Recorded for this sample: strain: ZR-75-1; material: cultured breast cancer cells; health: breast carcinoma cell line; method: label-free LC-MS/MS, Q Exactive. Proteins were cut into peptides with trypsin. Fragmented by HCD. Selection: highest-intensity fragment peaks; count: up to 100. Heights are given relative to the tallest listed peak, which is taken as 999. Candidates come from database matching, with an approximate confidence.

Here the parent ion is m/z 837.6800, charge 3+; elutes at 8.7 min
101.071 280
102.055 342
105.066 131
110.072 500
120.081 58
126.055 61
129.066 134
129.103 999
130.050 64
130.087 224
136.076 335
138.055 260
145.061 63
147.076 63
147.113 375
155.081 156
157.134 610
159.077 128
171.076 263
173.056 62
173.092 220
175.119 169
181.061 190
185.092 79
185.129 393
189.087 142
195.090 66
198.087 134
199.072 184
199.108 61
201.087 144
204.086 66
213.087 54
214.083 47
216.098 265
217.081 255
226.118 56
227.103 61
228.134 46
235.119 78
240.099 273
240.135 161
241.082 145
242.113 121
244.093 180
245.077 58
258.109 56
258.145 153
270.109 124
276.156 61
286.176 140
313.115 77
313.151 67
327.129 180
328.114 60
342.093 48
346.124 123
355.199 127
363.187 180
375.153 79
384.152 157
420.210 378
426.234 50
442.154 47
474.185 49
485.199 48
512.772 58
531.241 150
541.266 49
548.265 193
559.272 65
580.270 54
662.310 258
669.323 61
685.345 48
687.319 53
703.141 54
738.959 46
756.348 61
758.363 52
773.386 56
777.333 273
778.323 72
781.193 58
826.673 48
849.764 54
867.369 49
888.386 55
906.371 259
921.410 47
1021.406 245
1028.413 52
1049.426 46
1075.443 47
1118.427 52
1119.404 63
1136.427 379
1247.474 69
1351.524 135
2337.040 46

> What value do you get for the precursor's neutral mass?
It is 2510.018 Da, since (m/z − 1.00728) × 3 gives that value.

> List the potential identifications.
1. ALTSADGASEEQSQN(+0.98)DEDNQGSEK, probability 0.99

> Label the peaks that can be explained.
101.071,Q immonium
102.055,E immonium
129.103,y1-H2O
130.087,y1-NH3
147.113,y1
157.134,a2
173.092,y3-H2O++
185.129,b2
198.087,internal-GAS-H2O
216.098,internal-GAS
244.093,internal-ADG
258.145,y2-H2O
276.156,y2
286.176,b3
328.114,internal-SEE-H2O
346.124,internal-SEE
355.199,b4-H2O
363.187,y3
375.153,internal-TSAD
420.210,y4
426.234,b5-H2O
474.185,internal-SEEQ
531.241,y5-NH3
541.266,b6-H2O
548.265,y5
559.272,b6
662.310,y6
669.323,b8-H2O
756.348,b9-H2O
777.333,y7
906.371,y8
1021.406,y9
1118.427,y10-H2O
1119.404,y10-NH3
1136.427,y10
1247.474,y11-NH3
1351.524,y12